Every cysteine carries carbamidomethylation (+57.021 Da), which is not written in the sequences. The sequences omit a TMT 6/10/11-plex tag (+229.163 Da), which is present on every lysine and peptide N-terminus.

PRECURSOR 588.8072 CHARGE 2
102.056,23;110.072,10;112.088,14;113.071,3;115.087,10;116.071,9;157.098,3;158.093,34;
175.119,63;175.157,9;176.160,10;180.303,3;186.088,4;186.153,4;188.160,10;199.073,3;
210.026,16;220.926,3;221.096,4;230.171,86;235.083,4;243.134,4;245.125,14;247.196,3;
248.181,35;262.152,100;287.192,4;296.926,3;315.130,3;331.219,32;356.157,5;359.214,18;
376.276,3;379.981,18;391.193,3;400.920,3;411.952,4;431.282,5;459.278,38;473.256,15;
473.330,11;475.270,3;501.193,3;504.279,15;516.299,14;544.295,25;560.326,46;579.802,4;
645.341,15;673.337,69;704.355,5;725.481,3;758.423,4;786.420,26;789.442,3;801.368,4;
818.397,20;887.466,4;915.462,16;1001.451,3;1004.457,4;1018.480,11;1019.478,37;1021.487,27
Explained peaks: y1 +R 175.12, y2 +S 262.15, y3 +E 391.19, y4 +L 504.28, y6 +AE 704.36, y7 +N 818.40, b1 +E 359.21, b2 +N 473.26, b3 +A 544.30, b4 +E 673.34, b5 +L 786.42, b6 +E 915.46, y1-NH3 158.09, y2-NH3 245.13, y7-NH3 801.37, a1 331.22, a3 516.30, a4 645.34, a5 758.42, a6 887.47, parent-H2O++ 579.80, int. NA 186.09, int. EL 243.13, int. NAE 315.13, immonium E 102.06, immonium R-NH3 112.09, cleaved tag 230.17
Candidates, best first:
#1 ENAELESR (0.99)
Molecular formula: C45[13C]4H82N13[15N]O19
Calculated monoisotopic mass: 1175.5985 Da
Explained intensity: 63%
Precursor neutral mass: 1175.600 Da

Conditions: For digestion, trypsin was used. Mass spectrometer used: Q Exactive HF.